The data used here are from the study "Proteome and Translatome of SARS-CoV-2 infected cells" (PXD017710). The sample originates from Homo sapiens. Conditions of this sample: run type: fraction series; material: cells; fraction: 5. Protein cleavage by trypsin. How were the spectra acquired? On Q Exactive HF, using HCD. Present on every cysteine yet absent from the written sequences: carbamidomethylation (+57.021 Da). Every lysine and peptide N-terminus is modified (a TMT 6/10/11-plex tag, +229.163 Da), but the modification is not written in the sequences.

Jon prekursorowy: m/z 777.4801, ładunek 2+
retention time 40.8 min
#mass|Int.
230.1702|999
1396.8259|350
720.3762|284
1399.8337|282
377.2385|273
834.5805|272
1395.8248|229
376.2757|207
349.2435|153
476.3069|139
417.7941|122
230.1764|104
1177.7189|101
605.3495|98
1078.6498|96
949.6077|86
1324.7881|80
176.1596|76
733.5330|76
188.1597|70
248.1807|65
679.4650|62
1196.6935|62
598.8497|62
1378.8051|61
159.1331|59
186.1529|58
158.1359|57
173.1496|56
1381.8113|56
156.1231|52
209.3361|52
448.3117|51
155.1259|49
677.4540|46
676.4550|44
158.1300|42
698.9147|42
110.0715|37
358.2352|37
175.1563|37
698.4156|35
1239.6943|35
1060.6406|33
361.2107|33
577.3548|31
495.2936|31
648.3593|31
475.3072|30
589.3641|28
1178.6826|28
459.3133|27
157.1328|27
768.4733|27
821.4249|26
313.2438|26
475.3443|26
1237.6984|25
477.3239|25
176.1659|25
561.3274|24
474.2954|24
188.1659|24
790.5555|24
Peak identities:
* 230.1702 = whole tag
* 720.3762 = b4
* 377.2385 = b1
* 834.5805 = y3
* 376.2757 = y1
* 349.2435 = a1
* 476.3069 = b2
* 1177.7189 = y6
* 605.3495 = b3
* 1078.6498 = y5
* 949.6077 = y4
* 733.5330 = y2
* 448.3117 = a2
* 1060.6406 = y5-H2O
* 577.3548 = a3
* 475.3072 = y4++
* 589.3641 = y6++
* 1178.6826 = b6
* 768.4733 = precursor-H2O++
* 821.4249 = b5
Call: FVEDTKK (0.99)
Modifications: only the fixed ones | Molecular formula: C63[13C]12H123N12[15N]3O19 | Calculated monoisotopic mass: 1552.9433 Da | Matched intensity: 52% | Order not shown by the fragments: none